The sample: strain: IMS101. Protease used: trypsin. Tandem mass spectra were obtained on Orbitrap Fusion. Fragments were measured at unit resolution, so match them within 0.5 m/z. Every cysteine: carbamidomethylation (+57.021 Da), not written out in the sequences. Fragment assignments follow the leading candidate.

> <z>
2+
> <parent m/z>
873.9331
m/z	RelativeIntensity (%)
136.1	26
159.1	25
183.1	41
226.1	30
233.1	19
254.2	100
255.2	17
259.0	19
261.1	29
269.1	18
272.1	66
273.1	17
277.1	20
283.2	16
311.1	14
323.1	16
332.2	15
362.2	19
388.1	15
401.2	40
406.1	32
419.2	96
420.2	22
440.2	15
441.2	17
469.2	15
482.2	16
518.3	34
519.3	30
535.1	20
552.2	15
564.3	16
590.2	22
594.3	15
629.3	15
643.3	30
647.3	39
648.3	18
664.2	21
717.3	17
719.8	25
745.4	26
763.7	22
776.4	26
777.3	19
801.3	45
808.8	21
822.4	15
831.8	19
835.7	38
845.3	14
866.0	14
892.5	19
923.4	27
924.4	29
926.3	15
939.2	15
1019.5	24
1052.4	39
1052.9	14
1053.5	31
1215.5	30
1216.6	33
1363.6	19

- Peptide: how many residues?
  15 residues in total.

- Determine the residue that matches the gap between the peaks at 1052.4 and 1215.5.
  Subtraction gives 163.1, which matches the residue mass of tyrosine (Y) (163.1).

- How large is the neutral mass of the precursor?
  M = (m/z − 1.00728) × 2 = 1745.852 Da.

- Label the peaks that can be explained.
  136.1 [immonium Y]; 183.1 [b2-H2O]; 254.2 [b3-H2O]; 261.1 [y2]; 272.1 [b3]; 362.2 [y3]; 401.2 [y4-H2O]; 419.2 [y4]; 420.2 [y4 M+1]; 518.3 [y5]; 629.3 [y6-H2O]; 647.3 [y6]; 648.3 [y6 M+1]; 776.4 [y7]; 923.4 [y8]; 1052.4 [y9]; 1215.5 [y10]

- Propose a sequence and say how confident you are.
  1) ISALFYEFEEVGTNK (almost certain, 99%)

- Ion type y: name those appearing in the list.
  y2, y3, y4, y5, y6, y7, y8, y9 and y10.